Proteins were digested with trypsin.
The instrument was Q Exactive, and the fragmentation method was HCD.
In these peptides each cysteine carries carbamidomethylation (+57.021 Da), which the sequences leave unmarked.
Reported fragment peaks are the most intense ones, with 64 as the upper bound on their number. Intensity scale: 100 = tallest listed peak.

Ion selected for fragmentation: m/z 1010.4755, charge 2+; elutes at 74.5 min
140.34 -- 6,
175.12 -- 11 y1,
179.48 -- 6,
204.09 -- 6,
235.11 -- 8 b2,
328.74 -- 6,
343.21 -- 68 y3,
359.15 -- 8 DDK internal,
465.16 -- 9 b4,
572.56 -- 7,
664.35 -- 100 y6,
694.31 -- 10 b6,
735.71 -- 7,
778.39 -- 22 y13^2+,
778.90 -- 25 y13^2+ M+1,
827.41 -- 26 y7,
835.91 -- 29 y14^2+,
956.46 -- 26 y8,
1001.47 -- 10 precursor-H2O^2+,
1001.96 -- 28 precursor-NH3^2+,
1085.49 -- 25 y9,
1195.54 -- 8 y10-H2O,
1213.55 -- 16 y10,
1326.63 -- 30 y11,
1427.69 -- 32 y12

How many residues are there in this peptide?
It has 17 residues.

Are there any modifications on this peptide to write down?
No modifications to list.

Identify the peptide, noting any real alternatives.
YADDKTLQEEYPSHPAR, probability 99%

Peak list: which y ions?
y1, y3, y6, y7, y8, y9, y10, y11, y12, y13 and y14.

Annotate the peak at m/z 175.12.
m/z 175.12 = y1; the last residue (R), charge 1+.

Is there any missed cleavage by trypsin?
It contains 1, located after K5.

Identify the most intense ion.
m/z 664.35 represents y6, namely the last 6 residues (PSHPAR), charge 1+.